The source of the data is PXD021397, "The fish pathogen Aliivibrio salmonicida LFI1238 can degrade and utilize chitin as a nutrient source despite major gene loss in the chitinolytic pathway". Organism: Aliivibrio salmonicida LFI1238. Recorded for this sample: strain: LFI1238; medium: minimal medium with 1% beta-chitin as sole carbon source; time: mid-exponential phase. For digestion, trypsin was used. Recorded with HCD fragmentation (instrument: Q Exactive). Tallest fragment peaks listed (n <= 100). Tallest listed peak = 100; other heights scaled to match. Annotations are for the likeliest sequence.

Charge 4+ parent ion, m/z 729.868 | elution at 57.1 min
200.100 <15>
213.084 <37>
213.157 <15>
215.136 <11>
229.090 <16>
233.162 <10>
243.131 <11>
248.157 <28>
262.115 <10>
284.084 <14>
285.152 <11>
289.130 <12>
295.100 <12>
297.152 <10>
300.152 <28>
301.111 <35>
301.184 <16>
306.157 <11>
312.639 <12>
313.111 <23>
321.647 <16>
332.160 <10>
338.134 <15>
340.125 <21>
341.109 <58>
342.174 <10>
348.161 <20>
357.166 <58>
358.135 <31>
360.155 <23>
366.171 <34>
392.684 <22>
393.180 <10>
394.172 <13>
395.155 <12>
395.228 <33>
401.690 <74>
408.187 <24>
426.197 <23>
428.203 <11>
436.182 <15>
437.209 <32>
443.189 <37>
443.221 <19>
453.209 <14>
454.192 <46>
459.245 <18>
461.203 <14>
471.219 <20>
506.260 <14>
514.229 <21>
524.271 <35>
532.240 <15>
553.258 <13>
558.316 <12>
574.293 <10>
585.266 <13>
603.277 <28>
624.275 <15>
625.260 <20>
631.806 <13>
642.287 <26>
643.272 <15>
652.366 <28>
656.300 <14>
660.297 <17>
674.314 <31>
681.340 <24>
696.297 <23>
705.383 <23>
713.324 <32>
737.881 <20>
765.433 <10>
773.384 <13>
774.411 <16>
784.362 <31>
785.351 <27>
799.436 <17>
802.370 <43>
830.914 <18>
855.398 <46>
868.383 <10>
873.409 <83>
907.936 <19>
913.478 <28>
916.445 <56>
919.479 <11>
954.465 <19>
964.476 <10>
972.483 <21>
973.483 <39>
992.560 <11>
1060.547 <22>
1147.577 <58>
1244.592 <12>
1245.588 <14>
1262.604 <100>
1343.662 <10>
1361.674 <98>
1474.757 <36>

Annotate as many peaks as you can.
y_2 +TK = 248.157; y_3 +F = 395.228; y_4 +E = 524.271; y_5 +K = 652.366; y_6 +F = 799.436; y_7 +N = 913.478; y_8 +F = 1060.547; y_9 +S = 1147.577; y_9 2+ = 574.293; y_10 +D = 1262.604; y_10 2+ = 631.806; y_11 +V = 1361.674; y_11 2+ = 681.340; y_12 +I = 1474.757; y_12 2+ = 737.881; y_14 2+ +GE = 830.914; y_16 2+ +GN = 916.445; b_2 +QA = 200.100; b_3 +P = 297.152; b_6 +DFT = 660.297; b_8 +AA = 802.370; b_9 +A = 873.409; b_10 +V = 972.483; y_4-H2O = 506.260; y_10-H2O = 1244.592; y_10-NH3 = 1245.588; y_11-H2O = 1343.662; y_16-NH3 2+ = 907.936; y_17-NH3 2+ = 964.476; b_4-H2O = 394.172; b_4-NH3 = 395.155; b_6-H2O = 642.287; b_6-NH3 = 643.272; b_7-H2O = 713.324; b_8-H2O = 784.362; b_8-NH3 = 785.351; b_9-H2O = 855.398; b_10-H2O = 954.465; internal LGNG = 342.174; internal GNGE = 358.135; internal PDF = 360.155; internal PDFT = 461.203; internal PDFTA = 532.240; internal PDFTAA = 603.277

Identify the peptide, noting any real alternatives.
QAPDFTAAAVLGNGEIVDSFNFKEFTK (very high, 99%)

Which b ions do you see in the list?
b2, b3, b6, b8, b9 and b10.

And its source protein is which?
Thioredoxin peroxidase (VSAL_I2441, B6EK71), residues 7 to 33.

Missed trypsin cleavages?
1, on the C-terminal side of K23.

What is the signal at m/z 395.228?
It is y_3 at m/z 395.228: the last 3 residues (FTK), charge 1+.